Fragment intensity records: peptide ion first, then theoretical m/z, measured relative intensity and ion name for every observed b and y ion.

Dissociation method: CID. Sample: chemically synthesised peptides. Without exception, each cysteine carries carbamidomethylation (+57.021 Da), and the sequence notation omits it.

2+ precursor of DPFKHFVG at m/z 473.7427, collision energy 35
175.108 = 2% "y2"
213.087 = 2% "b2"
322.176 = 1% "y3"
360.155 = 2% "b3"
367.703 = 8% "y6++"
386.692 = 8% "b6++"
416.229 = 100% "y7++"
436.227 = 41% "b7++"
459.235 = 2% "y4"
587.330 = 4% "y5"
625.309 = 2% "b5"
734.398 = 4% "y6"
772.378 = 6% "b6"

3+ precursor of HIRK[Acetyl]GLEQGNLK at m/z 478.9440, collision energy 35
147.113 = 8% "y1"
204.129 = 1% "b3++"
216.134 = 2% "y4++"
251.150 = 12% "b2"
260.197 = 6% "y2"
280.164 = 1% "y5++"
289.182 = 1% "b4++"
317.693 = 8% "b5++"
344.685 = 2% "y6++"
374.240 = 19% "y3"
401.227 = 3% "y7++"
407.251 = 8% "b3"
431.261 = 13% "y4"
438.756 = 26% "b7++"
502.785 = 18% "b8++"
514.790 = 3% "y9++"
531.296 = 16% "b9++"
559.320 = 12% "y5"
577.357 = 4% "b4"
588.318 = 71% "b10++"
592.841 = 75% "y10++"
634.378 = 3% "b5"
644.860 = 75% "b11++"
649.383 = 100% "y11++"
688.362 = 35% "y6"
747.462 = 4% "b6"
801.446 = 3% "y7"
858.468 = 3% "y8"
876.505 = 3% "b7"
1028.573 = 1% "y9"

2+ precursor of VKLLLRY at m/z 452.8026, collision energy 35
182.081 = 8% "y1"
228.171 = 22% "b2"
338.182 = 4% "y2"
339.221 = 2% "y5++"
341.255 = 8% "b3"
362.266 = 22% "b6++"
403.268 = 25% "y6++"
564.350 = 26% "y4"
567.423 = 3% "b5"
677.434 = 100% "y5"
723.524 = 15% "b6"
805.529 = 1% "y6"

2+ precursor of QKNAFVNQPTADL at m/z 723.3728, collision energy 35
247.129 = 6% "y2"
318.166 = 2% "y3"
371.204 = 2% "b3"
401.714 = 1% "b7++"
419.214 = 2% "y4"
442.241 = 8% "b4"
514.270 = 5% "b9++"
516.266 = 100% "y5"
589.309 = 17% "b5"
600.312 = 20% "b11++"
644.325 = 30% "y6"
657.826 = 82% "b12++"
659.344 = 12% "y12++"
688.378 = 30% "b6"
758.368 = 53% "y7"
802.421 = 18% "b7"
857.436 = 39% "y8"
930.479 = 41% "b8"
1004.505 = 27% "y9"
1027.532 = 4% "b9"
1075.542 = 4% "y10"
1128.580 = 7% "b10"
1189.585 = 6% "y11"
1199.617 = 5% "b11"

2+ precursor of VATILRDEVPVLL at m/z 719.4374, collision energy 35
245.186 = 4% "y2"
441.307 = 52% "y4"
540.376 = 4% "y5"
547.814 = 5% "b10++"
583.861 = 1% "y10++"
597.348 = 22% "b11++"
654.430 = 64% "b6"
669.418 = 1% "y6"
898.499 = 6% "b8"
940.546 = 1% "y8"
997.568 = 100% "b9"
1053.630 = 1% "y9"
1193.689 = 12% "b11"

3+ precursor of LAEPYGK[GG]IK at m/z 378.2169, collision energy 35
130.602 = 4% "y2++"
147.113 = 9% "y1"
185.128 = 30% "b2"
251.671 = 5% "y3++"
260.197 = 21% "y2"
280.182 = 11% "y4++"
314.171 = 11% "b3"
361.713 = 9% "y5++"
410.240 = 84% "y6++"
411.224 = 21% "b4"
437.227 = 15% "b7++"
474.761 = 37% "y7++"
493.769 = 5% "b8++"
502.335 = 14% "y3"
510.280 = 100% "y8++"
559.356 = 40% "y4"
574.287 = 10% "b5"
631.309 = 1% "b6"
722.420 = 2% "y5"
819.472 = 4% "y6"

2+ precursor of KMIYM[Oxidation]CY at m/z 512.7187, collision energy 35
182.081 = 34% "y1"
260.143 = 6% "b2"
268.649 = 3% "b4++"
342.112 = 71% "y2"
373.227 = 84% "b3"
422.182 = 25% "b6++"
489.147 = 83% "y3"
536.290 = 47% "b4"
652.211 = 100% "y4"
683.326 = 81% "b5"
765.295 = 18% "y5"
843.356 = 64% "b6"
896.335 = 2% "y6"

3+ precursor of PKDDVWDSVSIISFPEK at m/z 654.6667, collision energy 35
226.155 = 2% "b2"
276.155 = 1% "y2"
341.182 = 1% "b3"
360.700 = 4% "y6++"
371.182 = 6% "b6++"
373.208 = 17% "y3"
417.242 = 3% "y7++"
428.695 = 6% "b7++"
456.209 = 2% "b4"
460.758 = 6% "y8++"
472.211 = 9% "b8++"
510.292 = 3% "y9++"
520.277 = 73% "y4"
521.746 = 35% "b9++"
553.808 = 4% "y10++"
555.277 = 13% "b5"
565.262 = 28% "b10++"
607.309 = 61% "y5"
611.322 = 5% "y11++"
621.804 = 17% "b11++"
678.346 = 28% "b12++"
704.361 = 6% "y12++"
720.393 = 100% "y6"
721.862 = 72% "b13++"
741.357 = 8% "b6"
753.896 = 2% "y13++"
795.396 = 14% "b14++"
811.409 = 17% "y14++"
833.477 = 22% "y7"
843.922 = 3% "b15++"
856.384 = 17% "b7"
868.923 = 2% "y15++"
908.444 = 16% "b16++"
920.509 = 65% "y8"
932.970 = 1% "y16++"
943.416 = 13% "b8"
1019.577 = 3% "y9"
1042.484 = 14% "b9"
1106.609 = 3% "y10"
1129.516 = 4% "b10"
1221.636 = 1% "y11"
1242.600 = 3% "b11"

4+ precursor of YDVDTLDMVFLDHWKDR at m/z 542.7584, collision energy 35
175.119 = 2% "y1"
279.098 = 15% "b2"
302.664 = 1% "y4++"
323.835 = 1% "y7+++"
371.193 = 6% "y5++"
372.858 = 9% "y8+++"
378.166 = 2% "b3"
405.880 = 9% "y9+++"
428.707 = 13% "y6++"
449.561 = 12% "y10+++"
485.249 = 27% "y7++"
487.903 = 24% "y11+++"
493.193 = 5% "b4"
525.598 = 11% "y12+++"
558.783 = 100% "y8++"
559.280 = 64% "y13+++"
594.241 = 24% "b5"
597.622 = 22% "y14+++"
604.320 = 2% "y4"
608.317 = 59% "y9++"
630.645 = 99% "y15+++"
665.305 = 3% "b16+++"
668.988 = 15% "y16+++"
673.837 = 19% "y10++"
707.325 = 8% "b6"
731.351 = 36% "y11++"
741.379 = 3% "y5"
787.893 = 8% "y12++"
822.352 = 16% "b7"
838.417 = 6% "y13++"
856.406 = 1% "y6"
895.930 = 15% "y14++"
953.392 = 14% "b8"
1052.460 = 2% "b9"

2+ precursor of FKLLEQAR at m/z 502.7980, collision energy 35
175.119 = 2% "y1"
246.156 = 2% "y2"
252.132 = 1% "y4++"
276.171 = 30% "b2"
374.215 = 14% "y3"
389.255 = 17% "b3"
429.264 = 16% "y7++"
616.341 = 47% "y5"
631.381 = 6% "b5"
729.425 = 100% "y6"
830.477 = 1% "b7"

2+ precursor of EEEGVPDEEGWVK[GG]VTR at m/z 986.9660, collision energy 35
375.235 = 3% "y3"
445.157 = 1% "b4"
544.225 = 8% "b5"
544.796 = 1% "y8++"
617.373 = 12% "y4"
715.357 = 41% "y11++"
716.441 = 8% "y5"
764.891 = 3% "y12++"
793.402 = 5% "y13++"
849.386 = 3% "b14++"
857.923 = 7% "y14++"
885.347 = 2% "b8"
902.521 = 3% "y6"
922.445 = 6% "y15++"
959.542 = 12% "y7"
1088.585 = 7% "y8"
1217.627 = 6% "y9"
1257.491 = 1% "b11"
1332.654 = 2% "y10"
1356.559 = 2% "b12"
1429.707 = 100% "y11"
1598.697 = 2% "b13"
1697.765 = 2% "b14"

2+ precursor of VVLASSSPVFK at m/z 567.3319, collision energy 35
199.144 = 24% "b2"
294.181 = 8% "y2"
312.228 = 26% "b3"
383.265 = 34% "b4"
468.263 = 47% "y9++"
470.297 = 25% "b5"
490.302 = 24% "y4"
517.798 = 7% "y10++"
557.329 = 17% "b6"
577.334 = 31% "y5"
644.361 = 11% "b7"
664.366 = 57% "y6"
751.398 = 95% "y7"
822.436 = 57% "y8"
840.483 = 6% "b9"
935.520 = 100% "y9"
987.551 = 8% "b10"

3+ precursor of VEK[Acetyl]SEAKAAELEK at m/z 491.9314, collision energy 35
229.118 = 7% "b2"
389.239 = 2% "y3"
394.729 = 1% "y7++"
399.224 = 5% "b3"
430.248 = 25% "y8++"
486.256 = 3% "b4"
518.282 = 1% "y4"
538.285 = 15% "y10++"
589.319 = 2% "y5"
615.298 = 4% "b5"
623.338 = 100% "y11++"
660.356 = 6% "y6"
686.336 = 1% "b6"
687.859 = 29% "y12++"